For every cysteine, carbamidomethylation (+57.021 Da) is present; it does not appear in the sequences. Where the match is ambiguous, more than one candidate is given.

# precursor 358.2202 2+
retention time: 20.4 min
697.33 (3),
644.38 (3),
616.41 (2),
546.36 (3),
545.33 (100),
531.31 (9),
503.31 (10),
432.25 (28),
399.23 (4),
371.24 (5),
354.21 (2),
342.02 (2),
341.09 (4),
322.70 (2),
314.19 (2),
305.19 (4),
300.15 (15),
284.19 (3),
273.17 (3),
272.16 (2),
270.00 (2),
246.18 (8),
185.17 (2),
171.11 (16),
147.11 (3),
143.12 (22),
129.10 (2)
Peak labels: 147.11: y1, 246.18: y2, 432.25: y4, 545.33: y5, 273.17: y5^2, 322.70: y6^2, 171.11: b2, 314.19: y6-NH3^2, 143.12: a2, 300.15: internal LGE, 399.23: internal VLGE
Candidate: AVLGEVK [0.80]

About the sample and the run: Sample species: Homo sapiens. Conditions of this sample: extract: anti-FLAG immunoprecipitation. The proteins were cleaved with trypsin. Run on TripleTOF 5600.